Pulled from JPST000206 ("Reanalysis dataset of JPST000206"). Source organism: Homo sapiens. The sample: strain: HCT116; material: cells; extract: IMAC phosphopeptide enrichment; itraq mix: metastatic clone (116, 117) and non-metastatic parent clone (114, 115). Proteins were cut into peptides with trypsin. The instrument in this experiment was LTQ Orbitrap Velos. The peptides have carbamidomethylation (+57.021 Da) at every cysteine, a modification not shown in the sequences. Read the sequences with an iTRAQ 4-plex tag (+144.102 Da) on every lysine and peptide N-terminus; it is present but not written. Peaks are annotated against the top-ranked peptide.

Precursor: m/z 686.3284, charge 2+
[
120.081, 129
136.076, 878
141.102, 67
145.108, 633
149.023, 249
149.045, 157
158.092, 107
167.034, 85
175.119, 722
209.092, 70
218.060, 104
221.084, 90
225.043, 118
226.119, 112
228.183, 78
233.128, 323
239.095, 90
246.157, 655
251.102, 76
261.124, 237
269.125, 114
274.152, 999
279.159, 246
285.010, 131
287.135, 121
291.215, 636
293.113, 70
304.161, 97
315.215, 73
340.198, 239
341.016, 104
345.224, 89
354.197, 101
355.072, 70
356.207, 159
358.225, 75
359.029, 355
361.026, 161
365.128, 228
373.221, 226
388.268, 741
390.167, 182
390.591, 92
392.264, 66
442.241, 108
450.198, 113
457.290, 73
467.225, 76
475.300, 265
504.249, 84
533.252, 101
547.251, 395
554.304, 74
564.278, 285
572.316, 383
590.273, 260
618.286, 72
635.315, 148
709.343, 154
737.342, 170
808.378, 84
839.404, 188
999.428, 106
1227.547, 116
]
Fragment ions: 175.119: y1, 304.161: y2, 467.225: y3, 564.278: y4, 635.315: y5, 839.404: y7, 999.428: y8, 274.152: b1, 373.221: b2, 533.252: b3, 590.273: b4, 737.342: b5, 808.378: b6, 158.092: y1-NH3, 287.135: y2-NH3, 450.198: y3-NH3, 547.251: y4-NH3, 618.286: y5-NH3, 246.157: a1, 345.224: a2, 709.343: a5, 218.060: int. CG, 233.128: int. PY-CO, 261.124: int. PY, 293.113: int. YE, 365.128: int. CGF, 390.167: int. PYE, 120.081: imm F, 136.076: imm Y, 145.108: tag ion
Best match: EVCGFAPYER (prob. 0.99)
Chemical formula: C58[13C]3H90N15[15N]O18S; Calculated monoisotopic mass: 1370.6411 Da; Explained intensity: 58%; Backbone bonds with an ion: 9 of 9; From protein: Large ribosomal subunit protein eL36 (RPL36, Q9Y3U8); Taxon: Homo sapiens